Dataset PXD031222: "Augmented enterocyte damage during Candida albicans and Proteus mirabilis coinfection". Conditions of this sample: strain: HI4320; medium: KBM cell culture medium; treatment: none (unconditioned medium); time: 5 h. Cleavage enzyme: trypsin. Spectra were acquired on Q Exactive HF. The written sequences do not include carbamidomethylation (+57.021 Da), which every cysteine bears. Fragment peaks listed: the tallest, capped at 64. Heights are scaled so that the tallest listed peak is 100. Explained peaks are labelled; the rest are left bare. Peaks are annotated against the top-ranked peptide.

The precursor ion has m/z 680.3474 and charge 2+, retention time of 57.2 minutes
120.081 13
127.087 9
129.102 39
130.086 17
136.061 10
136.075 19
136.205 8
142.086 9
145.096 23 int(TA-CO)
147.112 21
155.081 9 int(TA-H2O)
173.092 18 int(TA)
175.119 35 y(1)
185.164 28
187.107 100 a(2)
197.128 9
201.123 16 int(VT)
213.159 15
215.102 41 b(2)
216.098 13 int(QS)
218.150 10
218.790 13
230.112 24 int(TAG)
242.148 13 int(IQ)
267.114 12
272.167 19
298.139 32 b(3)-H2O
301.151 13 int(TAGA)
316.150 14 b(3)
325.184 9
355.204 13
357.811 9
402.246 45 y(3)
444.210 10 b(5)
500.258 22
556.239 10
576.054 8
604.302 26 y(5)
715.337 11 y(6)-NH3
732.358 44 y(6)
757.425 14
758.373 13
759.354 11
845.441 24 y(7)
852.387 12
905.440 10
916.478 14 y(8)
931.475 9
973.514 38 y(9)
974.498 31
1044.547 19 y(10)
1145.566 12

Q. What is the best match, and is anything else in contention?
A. DVTAGAIQSDLNR
Assignment confidence: 0.99
Lower-ranked matches: none